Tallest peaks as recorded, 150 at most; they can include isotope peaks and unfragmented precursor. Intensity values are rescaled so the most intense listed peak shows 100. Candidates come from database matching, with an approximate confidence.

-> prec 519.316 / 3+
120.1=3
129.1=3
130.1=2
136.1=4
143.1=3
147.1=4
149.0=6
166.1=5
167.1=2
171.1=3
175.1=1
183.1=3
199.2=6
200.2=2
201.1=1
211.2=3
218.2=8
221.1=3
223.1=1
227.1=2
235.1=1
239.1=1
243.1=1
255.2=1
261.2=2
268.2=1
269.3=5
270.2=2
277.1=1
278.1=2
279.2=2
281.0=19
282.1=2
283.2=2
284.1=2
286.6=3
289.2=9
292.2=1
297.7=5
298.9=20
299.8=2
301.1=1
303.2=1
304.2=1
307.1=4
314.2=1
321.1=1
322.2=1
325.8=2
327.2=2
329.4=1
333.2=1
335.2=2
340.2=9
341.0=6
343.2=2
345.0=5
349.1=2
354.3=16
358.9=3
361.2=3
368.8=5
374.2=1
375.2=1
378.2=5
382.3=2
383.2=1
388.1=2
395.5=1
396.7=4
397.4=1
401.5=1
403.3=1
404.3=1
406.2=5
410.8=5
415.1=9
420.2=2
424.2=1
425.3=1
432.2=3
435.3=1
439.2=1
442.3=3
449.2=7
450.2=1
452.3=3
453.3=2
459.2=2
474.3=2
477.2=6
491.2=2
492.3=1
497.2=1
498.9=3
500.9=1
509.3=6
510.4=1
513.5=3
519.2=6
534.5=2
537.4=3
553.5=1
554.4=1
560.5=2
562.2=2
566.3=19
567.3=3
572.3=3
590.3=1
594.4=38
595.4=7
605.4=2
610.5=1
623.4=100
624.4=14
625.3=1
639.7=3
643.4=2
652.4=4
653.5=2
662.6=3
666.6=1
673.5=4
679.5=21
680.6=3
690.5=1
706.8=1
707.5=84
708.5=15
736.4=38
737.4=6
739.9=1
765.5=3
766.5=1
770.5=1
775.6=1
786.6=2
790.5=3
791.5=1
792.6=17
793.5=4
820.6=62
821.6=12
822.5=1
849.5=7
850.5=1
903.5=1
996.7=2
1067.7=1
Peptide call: RLGPLGLLLGGGYAAK
Reliability: high, 99%
Backbone bonds with an ion: 12 of 15
Annotation: 136.1 [imm(Y)]; 147.1 [y1]; 218.2 [y2]; 289.2 [y3]; 327.2 [b3]; 354.3 [b7(2+)]; 368.8 [y8(2+)]; 410.8 [b8(2+)]; 452.3 [y4]; 509.3 [y5]; 510.4 [y5 M+1]; 537.4 [b5]; 566.3 [y6]; 567.3 [y6 M+1]; 594.4 [b6]; 595.4 [b6 M+1]; 623.4 [y7]; 624.4 [y7 M+1]; 679.5 [a7]; 707.5 [b7]; 708.5 [b7 M+1]; 736.4 [y8]; 737.4 [y8 M+1]; 792.6 [a8]; 820.6 [b8]; 821.6 [b8 M+1]; 849.5 [y9]; 850.5 [y9 M+1]

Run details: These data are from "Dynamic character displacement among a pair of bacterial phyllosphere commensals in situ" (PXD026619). Organisms in this study: Rhizobium sp. Leaf68 and Sphingomonas sp. Leaf257. The digest was prepared with trypsin. Fragmentation by HCD; spectra measured on Orbitrap Fusion. Fragment masses are of low resolution, good to about 0.5 m/z.